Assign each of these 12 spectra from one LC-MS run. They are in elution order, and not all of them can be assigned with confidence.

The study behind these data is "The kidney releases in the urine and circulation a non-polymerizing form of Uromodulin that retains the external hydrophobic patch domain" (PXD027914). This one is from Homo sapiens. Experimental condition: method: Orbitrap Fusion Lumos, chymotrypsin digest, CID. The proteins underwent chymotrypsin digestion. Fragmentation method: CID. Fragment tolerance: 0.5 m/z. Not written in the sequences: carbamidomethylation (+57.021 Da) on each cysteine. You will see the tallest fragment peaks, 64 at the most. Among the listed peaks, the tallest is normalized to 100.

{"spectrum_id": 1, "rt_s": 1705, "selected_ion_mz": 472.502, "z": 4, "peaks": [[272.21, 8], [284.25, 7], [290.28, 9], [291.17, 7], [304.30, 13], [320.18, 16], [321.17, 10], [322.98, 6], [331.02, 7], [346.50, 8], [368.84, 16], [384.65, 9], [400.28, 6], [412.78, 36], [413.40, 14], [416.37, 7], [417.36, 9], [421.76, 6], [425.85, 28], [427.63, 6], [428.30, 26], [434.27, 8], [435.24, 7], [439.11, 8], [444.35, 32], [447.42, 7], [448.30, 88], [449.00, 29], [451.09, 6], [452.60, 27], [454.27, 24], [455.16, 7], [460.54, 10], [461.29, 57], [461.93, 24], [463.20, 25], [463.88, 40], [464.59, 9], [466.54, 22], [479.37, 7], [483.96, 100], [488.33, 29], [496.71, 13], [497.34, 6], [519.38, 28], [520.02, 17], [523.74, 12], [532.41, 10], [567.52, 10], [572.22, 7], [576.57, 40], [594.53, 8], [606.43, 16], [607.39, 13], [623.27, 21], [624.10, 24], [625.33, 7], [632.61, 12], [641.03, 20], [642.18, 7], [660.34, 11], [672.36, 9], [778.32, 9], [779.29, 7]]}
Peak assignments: y5++ at 284.25, y8++ at 412.78, y9++ at 448.30, y10++ at 483.96, y11++ at 519.38, y12++ at 576.57, y13++ at 641.03, b4 at 479.37, b5++ at 304.30, b6++ at 368.84, b7++ at 425.85, b9++ at 496.71, b10++ at 532.41, b8++ or b4-H2O at 461.29, y5 or y12-H2O++ at 567.52
Best hit: IHEVQENAAAGTVVGRVH (confidence 0.99)
Elemental formula: C80H131N27O26
Theoretical neutral mass: 1885.9759 Da
Share of listed intensity explained: 42%
Observed mass: 1885.979 Da
Residues the ladder does not order: I1-V4, G11-V13, V14-H18

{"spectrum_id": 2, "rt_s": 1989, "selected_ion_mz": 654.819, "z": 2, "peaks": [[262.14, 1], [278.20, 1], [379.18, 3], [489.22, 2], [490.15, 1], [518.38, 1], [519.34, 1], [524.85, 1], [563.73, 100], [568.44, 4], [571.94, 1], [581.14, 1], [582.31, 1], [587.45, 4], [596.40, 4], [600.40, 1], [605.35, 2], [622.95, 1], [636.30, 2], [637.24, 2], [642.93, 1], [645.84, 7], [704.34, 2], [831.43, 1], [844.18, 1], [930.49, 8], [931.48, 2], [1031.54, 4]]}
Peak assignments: y3 at 379.18, b5 at 605.35, b7 at 831.43, b8 at 930.49, b10++ at 596.40, parent-H2O++ at 645.84, b8 M+1 at 931.48
Best hit: M(ox)ISRTPEVTCV (confidence 0.99)
Elemental formula: C53H93N15O19S2
Theoretical neutral mass: 1307.6214 Da
Share of listed intensity explained: 17%
Observed mass: 1307.623 Da
Residues the ladder does not order: M1-T5, P6-E7, T9-C10

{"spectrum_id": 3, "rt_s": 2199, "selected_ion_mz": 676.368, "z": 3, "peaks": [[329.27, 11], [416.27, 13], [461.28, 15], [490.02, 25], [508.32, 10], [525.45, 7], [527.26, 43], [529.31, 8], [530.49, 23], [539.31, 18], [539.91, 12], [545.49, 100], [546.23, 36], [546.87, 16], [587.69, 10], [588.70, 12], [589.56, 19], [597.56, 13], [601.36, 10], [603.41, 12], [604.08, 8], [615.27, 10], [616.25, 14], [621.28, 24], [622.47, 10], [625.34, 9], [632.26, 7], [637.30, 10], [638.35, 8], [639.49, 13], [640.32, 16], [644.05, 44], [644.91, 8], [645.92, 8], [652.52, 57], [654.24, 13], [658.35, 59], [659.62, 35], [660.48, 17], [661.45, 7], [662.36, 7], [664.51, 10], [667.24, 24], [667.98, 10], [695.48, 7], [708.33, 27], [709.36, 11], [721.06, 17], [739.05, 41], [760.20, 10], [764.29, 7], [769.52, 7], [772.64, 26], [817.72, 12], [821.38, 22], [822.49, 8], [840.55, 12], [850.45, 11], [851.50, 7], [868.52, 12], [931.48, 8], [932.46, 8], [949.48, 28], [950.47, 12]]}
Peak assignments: y4 at 508.32, y5 at 637.30, y6 at 708.33, y7 at 821.38, y8 at 949.48, b8 at 850.45, b9++ at 490.02, b10++ at 539.31, b11++ at 603.41, b12++ at 659.62, b13++ at 695.48, b14++ at 760.20, b15++ at 817.72, b15+++ at 545.49, y8-NH3 at 932.46, y6 M+1 at 709.36, y7 M+1 at 822.49, b8 M+1 at 851.50, y8 M+1 at 950.47
Best hit: HASRVAVEKVQLAEDRAF isolated at M+1 (confidence 0.99)
Elemental formula: C88H144N28O27
Theoretical neutral mass: 2025.0756 Da
Share of listed intensity explained: 33%
Observed mass: 2026.082 Da (M+1 peak)
Residues the ladder does not order: H1-E8, R16-F18

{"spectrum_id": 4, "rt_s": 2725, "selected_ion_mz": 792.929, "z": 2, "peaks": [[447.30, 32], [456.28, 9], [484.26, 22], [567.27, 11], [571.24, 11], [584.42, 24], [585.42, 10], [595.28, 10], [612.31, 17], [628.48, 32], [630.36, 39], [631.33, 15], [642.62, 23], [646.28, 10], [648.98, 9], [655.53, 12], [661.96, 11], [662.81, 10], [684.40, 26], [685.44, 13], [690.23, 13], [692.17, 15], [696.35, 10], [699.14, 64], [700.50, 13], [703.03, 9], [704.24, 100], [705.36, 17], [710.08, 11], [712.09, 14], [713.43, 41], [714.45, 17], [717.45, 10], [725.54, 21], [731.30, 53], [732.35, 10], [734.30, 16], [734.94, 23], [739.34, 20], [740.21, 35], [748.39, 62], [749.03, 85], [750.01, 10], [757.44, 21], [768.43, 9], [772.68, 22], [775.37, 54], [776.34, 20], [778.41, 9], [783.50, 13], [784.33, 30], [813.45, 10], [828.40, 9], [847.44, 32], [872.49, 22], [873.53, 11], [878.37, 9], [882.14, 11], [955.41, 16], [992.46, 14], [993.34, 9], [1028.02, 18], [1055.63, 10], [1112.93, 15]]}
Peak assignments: y7 at 775.37, y8 at 872.49, b4 at 456.28, b5 at 584.42, b6 at 713.43, b12++ at 699.14, b13++ at 748.39, b5-NH3 at 567.27, b6-NH3 at 696.35, b5 M+1 at 585.42, b6 M+1 at 714.45, y7 M+1 at 776.34, y8 M+1 at 873.53
Best hit: KDVLQEPKTEDIVA (confidence 0.99)
Elemental formula: C69H117N17O25
Theoretical neutral mass: 1583.8407 Da
Share of listed intensity explained: 26%
Observed mass: 1583.843 Da
Residues the ladder does not order: K1-L4, K8-I12

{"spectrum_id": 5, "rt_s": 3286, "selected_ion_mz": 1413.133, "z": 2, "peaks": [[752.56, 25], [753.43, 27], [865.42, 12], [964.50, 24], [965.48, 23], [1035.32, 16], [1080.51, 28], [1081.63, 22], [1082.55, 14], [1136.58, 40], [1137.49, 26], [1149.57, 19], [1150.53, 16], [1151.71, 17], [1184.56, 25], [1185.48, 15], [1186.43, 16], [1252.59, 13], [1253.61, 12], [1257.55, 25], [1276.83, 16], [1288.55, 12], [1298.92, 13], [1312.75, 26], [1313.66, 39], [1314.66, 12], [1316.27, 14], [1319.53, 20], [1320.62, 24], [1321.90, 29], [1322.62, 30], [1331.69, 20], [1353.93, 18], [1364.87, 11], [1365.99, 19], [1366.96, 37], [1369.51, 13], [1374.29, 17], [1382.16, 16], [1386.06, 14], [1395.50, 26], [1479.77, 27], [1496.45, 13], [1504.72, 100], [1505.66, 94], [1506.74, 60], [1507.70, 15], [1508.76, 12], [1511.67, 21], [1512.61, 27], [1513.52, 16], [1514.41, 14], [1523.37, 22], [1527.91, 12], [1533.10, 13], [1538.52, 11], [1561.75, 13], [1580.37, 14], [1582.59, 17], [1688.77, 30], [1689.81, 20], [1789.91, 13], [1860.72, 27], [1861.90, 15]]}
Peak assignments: y10 at 1136.58, y13 at 1511.67, y16 at 1860.72, y21++ at 1151.71, y23++ at 1276.83, b9 at 865.42, b10 at 964.50, b12 at 1150.53, b13 at 1313.66, b16 at 1688.77, y10 M+1 at 1137.49, b13 M+1 at 1314.66, b16 M+1 at 1689.81, y16 M+1 at 1861.90
Best hit: SANLHGGDLVAN(deam)YPYDETRSGSAHEY isolated at M+1 (confidence 0.90)
Elemental formula: C121H174N34O45
Theoretical neutral mass: 2823.2372 Da
Share of listed intensity explained: 22%
Observed mass: 2824.251 Da (M+1 peak)
Residues the ladder does not order: S1-N3, L4-H5, G6-L9, A11-N12, P14-D16, E17-Y26

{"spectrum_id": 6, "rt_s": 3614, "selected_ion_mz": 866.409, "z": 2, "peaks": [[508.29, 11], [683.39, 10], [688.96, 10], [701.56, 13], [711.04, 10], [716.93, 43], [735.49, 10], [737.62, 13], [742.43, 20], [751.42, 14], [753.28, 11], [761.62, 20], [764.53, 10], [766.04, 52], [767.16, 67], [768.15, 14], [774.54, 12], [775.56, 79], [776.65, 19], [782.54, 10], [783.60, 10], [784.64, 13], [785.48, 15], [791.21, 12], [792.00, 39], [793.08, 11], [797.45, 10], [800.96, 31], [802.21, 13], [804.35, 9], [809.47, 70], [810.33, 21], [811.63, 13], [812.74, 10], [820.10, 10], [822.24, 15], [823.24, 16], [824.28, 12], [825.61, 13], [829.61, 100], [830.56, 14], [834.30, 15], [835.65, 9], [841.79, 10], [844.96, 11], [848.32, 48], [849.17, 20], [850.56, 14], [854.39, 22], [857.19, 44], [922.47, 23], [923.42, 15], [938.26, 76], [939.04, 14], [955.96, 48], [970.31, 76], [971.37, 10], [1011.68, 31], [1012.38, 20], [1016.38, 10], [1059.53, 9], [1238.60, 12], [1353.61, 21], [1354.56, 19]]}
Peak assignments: y7 at 825.61, y8 at 922.47, y9 at 1059.53, y13++ at 737.62, b8 at 809.47, b12 at 1238.60, b13 at 1353.61, b15++ at 775.56, y6-NH3 at 751.42, parent-H2O++ at 857.19, b8 M+1 at 810.33, y8 M+1 at 923.42, b13 M+1 at 1354.56
Best hit: GAELDADHPGFKDPVY isolated at M+1 (confidence 0.99)
Elemental formula: C78H111N19O26
Theoretical neutral mass: 1729.7948 Da
Share of listed intensity explained: 24%
Observed mass: 1730.803 Da (M+1 peak)
Residues the ladder does not order: G1-E3, L4-D7, G10-K12, P14-V15

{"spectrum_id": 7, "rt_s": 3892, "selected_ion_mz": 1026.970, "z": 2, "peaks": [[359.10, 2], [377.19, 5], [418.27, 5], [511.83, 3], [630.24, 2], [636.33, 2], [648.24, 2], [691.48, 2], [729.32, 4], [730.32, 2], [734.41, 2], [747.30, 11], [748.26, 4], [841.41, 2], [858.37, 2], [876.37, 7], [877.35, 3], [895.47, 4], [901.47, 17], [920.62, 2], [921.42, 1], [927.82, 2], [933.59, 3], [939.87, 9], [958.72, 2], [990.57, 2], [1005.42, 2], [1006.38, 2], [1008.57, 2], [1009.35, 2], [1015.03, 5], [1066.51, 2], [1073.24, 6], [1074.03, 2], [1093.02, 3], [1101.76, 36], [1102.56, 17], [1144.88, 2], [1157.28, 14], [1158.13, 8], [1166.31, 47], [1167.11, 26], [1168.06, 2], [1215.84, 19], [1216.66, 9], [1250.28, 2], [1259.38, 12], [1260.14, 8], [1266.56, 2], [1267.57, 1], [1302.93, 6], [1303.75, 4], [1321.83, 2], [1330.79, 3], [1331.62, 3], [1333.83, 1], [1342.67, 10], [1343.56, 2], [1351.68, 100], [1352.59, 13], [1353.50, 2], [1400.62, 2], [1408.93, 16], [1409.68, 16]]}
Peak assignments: nothing assigned
Best hit: no peptide assigned
Observed mass: 2051.925 Da

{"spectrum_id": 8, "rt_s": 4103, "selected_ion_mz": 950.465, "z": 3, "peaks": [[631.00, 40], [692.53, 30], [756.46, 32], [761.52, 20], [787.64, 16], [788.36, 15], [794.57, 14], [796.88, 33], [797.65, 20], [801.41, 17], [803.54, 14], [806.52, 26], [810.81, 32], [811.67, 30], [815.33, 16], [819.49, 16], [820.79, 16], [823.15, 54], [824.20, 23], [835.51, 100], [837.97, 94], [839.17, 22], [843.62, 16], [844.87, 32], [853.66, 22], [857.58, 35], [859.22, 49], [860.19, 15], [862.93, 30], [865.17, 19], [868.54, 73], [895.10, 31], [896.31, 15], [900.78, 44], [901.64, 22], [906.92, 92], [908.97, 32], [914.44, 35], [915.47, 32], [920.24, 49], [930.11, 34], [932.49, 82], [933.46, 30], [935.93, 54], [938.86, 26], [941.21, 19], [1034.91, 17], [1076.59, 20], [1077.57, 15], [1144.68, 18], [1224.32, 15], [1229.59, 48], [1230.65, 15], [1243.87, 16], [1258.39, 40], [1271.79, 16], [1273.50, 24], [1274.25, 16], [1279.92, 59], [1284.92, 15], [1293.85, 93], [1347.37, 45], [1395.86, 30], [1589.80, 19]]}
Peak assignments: y8 at 920.24, y11 at 1229.59, y14 at 1589.80, y23++ at 1224.32, y24++ at 1273.50, y25++ at 1347.37, b12++ at 631.00, b14++ at 761.52, b15++ at 810.81, b17++ at 908.97, b21+++ at 787.64, b23+++ at 844.87, b24+++ at 868.54, y11 M+1 at 1230.65
Best hit: RFVGQGGARMAETCVPVLRCNTAAPM (confidence 0.90)
Elemental formula: C118H197N39O35S4
Theoretical neutral mass: 2848.3717 Da
Share of listed intensity explained: 22%
Observed mass: 2848.373 Da
Residues the ladder does not order: G4-E12, T13-C14, P16-V17, R19-N21, T22-A23, P25-M26

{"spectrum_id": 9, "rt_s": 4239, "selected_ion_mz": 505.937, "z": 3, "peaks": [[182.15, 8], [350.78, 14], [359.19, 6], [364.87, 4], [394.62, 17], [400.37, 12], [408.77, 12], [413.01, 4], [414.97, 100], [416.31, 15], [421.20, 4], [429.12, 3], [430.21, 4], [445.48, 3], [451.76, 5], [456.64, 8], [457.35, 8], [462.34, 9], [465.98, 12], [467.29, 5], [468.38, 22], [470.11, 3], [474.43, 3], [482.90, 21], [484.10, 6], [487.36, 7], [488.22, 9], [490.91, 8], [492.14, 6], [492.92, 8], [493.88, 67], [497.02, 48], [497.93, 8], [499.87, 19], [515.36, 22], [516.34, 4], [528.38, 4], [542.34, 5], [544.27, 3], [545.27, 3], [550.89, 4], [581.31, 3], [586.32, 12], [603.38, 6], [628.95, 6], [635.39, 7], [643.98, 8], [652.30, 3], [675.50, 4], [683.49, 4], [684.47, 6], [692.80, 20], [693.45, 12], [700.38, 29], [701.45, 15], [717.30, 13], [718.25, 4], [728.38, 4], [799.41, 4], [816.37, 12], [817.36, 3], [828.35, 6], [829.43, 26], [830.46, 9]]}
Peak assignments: y3 at 416.31, y4 at 515.36, y5 at 586.32, y6 at 700.38, y7 at 799.41, y7++ at 400.37, y11++ at 635.39, b6 at 717.30, b6++ at 359.19, b7 at 816.37, b7++ at 408.77, b8++ at 465.98, b10++ at 550.89, b11++ at 628.95, y12+++ or b12+++ at 462.34, b12++ or y12++ at 692.80, parent-H2O+++ at 499.87, y4 M+1 at 516.34, y6 M+1 at 701.45, b6 M+1 at 718.25, b7 M+1 at 817.36
Best hit: MN(deam)KQDVVNAVRQL (confidence 0.95)
Elemental formula: C63H110N20O21S
Theoretical neutral mass: 1514.7875 Da
Share of listed intensity explained: 32%
Observed mass: 1514.789 Da
Residues the ladder does not order: M1-N2, K3-V6, Q12-L13

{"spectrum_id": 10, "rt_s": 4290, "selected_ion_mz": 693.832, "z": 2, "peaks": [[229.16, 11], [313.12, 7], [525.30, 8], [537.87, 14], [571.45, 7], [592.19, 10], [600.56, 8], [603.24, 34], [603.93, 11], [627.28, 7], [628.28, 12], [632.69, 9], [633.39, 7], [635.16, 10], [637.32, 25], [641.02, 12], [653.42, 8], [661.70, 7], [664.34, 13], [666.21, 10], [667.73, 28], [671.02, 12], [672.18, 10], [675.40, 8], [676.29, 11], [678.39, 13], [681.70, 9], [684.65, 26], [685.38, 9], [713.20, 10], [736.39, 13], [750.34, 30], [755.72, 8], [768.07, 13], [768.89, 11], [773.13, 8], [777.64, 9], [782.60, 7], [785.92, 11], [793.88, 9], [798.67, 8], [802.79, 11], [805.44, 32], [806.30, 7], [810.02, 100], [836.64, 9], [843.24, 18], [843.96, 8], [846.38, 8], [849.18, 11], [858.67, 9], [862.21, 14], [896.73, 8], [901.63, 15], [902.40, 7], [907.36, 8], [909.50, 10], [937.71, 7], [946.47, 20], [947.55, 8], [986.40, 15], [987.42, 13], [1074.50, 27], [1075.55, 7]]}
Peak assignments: y2 at 313.12, y5 at 637.32, b5 at 525.30, b7 at 750.34, b9 at 946.47, b10 at 1074.50, b9 M+1 at 947.55, b10 M+1 at 1075.55
Best hit: VPCPAPQPVQMY (confidence 0.85); another sequence or form (confidence 0.15)
Elemental formula: C62H95N15O17S2
Theoretical neutral mass: 1385.6472 Da
Share of listed intensity explained: 15%
Observed mass: 1385.649 Da
Residues the ladder does not order: V1-A5, P6-Q7, P8-V9, M11-Y12

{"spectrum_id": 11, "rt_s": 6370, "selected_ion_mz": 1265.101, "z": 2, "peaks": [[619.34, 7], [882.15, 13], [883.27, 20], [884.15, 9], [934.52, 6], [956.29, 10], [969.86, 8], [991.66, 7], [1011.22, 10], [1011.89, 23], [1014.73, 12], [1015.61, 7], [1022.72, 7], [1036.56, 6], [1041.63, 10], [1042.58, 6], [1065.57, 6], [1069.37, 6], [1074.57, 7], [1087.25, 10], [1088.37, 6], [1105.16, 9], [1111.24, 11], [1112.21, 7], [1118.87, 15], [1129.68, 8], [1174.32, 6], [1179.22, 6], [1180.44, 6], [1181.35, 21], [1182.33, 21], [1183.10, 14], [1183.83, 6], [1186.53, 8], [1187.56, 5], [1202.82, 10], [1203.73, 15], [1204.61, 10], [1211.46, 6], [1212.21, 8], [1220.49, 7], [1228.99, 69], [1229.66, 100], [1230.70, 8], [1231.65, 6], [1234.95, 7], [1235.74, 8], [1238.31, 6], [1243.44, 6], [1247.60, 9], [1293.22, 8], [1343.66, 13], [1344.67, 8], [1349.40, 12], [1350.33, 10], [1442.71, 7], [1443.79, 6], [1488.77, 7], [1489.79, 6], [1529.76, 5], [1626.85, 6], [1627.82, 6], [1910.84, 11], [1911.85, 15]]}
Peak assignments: y5 at 619.34, y9 at 1087.25, y10 at 1186.53, b10 at 1129.68, b11 at 1228.99, b12 at 1343.66, b13 at 1442.71, b14 at 1529.76, b17 at 1910.84, y9-H2O at 1069.37, b11-NH3 at 1211.46, y9 M+1 at 1088.37, y10 M+1 at 1187.56, b12 M+1 at 1344.67, b13 M+1 at 1443.79, b17 M+1 at 1911.85
Best hit: SRTPEVTCVVVDVSHEDPEVQF (confidence 0.90)
Elemental formula: C108H169N29O39S
Theoretical neutral mass: 2528.1853 Da
Share of listed intensity explained: 26%
Observed mass: 2528.187 Da
Residues the ladder does not order: S1-V10, H15-D17, P18-F22

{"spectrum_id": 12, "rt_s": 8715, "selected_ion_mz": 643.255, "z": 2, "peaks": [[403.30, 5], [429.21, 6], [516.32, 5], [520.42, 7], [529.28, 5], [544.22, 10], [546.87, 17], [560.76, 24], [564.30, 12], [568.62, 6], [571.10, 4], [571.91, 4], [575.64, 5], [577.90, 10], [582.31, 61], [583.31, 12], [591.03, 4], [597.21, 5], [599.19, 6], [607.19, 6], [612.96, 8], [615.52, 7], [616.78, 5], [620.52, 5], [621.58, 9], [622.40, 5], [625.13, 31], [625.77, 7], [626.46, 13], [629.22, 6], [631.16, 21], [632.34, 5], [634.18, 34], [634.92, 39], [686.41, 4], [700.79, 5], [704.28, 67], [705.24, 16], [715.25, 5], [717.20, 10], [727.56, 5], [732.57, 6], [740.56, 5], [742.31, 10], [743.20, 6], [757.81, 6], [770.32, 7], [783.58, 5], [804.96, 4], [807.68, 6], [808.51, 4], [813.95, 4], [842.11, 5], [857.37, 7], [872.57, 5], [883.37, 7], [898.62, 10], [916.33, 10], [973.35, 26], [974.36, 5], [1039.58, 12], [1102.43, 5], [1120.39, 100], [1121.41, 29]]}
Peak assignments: y5 at 582.31, y6 at 742.31, b4 at 544.22, b5 at 704.28, b7 at 916.33, b8 at 973.35, b9 at 1120.39, y5-H2O at 564.30, b9-H2O at 1102.43, a4 at 516.32, parent-H2O++ at 634.18, y5 M+1 at 583.31, b5 M+1 at 705.24, y6 M+1 at 743.20, b8 M+1 at 974.36, b9 M+1 at 1121.41
Best hit: WPEMCPDGFF (confidence 0.99)
Elemental formula: C60H76N12O16S2
Theoretical neutral mass: 1284.4944 Da
Share of listed intensity explained: 51%
Observed mass: 1284.495 Da
Residues the ladder does not order: W1-M4, P6-D7